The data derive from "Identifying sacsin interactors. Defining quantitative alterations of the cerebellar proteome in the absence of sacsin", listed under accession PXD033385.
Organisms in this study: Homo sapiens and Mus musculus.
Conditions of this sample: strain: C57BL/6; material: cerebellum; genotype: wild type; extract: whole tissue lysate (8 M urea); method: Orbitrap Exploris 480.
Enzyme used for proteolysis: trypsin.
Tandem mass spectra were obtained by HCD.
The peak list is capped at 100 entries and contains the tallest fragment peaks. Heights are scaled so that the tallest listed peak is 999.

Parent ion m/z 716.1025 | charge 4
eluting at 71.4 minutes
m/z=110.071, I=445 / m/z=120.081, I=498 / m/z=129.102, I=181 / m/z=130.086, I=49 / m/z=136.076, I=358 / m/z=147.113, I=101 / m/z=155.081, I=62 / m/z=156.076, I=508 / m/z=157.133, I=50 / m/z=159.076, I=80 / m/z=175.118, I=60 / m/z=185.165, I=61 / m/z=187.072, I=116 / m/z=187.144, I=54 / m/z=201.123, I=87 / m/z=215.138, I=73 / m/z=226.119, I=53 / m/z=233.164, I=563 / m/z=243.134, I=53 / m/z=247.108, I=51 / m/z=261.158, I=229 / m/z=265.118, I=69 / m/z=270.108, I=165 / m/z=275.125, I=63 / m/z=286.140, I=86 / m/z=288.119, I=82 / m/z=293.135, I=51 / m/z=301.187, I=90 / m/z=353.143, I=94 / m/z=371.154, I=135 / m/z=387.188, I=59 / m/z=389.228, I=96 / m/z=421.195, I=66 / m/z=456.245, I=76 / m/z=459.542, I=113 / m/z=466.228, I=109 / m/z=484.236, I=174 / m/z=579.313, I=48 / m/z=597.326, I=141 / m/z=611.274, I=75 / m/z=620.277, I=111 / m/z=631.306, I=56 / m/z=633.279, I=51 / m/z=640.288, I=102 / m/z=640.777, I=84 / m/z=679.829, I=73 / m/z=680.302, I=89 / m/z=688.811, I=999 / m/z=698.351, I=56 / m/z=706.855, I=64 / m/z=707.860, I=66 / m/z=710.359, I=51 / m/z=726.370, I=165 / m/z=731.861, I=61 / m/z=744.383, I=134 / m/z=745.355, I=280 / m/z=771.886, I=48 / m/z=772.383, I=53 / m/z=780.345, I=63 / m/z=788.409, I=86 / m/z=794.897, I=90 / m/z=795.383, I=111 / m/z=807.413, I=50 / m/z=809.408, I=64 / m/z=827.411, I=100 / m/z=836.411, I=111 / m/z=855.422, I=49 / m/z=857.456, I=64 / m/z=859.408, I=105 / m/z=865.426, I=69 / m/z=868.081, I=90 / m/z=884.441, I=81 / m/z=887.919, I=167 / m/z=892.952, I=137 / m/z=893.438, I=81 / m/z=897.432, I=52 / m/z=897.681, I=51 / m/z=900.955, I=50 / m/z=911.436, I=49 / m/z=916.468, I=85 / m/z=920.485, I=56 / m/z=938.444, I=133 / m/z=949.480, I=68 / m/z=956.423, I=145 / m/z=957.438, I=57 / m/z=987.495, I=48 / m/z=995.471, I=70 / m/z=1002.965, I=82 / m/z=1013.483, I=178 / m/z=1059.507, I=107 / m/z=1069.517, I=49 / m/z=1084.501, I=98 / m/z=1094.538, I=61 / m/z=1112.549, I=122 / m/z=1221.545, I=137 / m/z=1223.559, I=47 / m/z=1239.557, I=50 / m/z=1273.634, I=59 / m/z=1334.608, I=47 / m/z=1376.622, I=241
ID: IFPGDTILETGEVIPPMRDFPDQHH
How sure: firm, 99%
Share of listed intensity explained: 57%; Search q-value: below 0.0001; Observed mass: 2860.381 Da
Assigned peaks: y1 at 156.076, y2 at 293.135, y3 at 421.195, y5 at 633.279, y6 at 780.345, y10^2 at 640.288, y11 at 1376.622, y11^2 at 688.811, y11^3 at 459.542, y12^2 at 745.355, y13^2 at 794.897, y14^2 at 859.408, y15^2 at 887.919, y16^2 at 938.444, y17^2 at 1002.965, y18^2 at 1059.507, b2 at 261.158, b6 at 631.306, b7 at 744.383, b12 at 1273.634, y2-H2O at 275.125, y11-NH3^2 at 680.302, b7-H2O at 726.370, a2 at 233.164, internal PG at 155.081, internal TG at 159.076, internal GE at 187.072, internal TI-CO at 187.144, internal TI at 215.138, internal LE at 243.134, internal PGD at 270.108, internal GEV at 286.140, internal ETG at 288.119, internal PGDT at 371.154, internal GDTI at 387.188, internal PGDTI at 484.236, internal PGDTIL at 597.326, immonium H at 110.071, immonium F at 120.081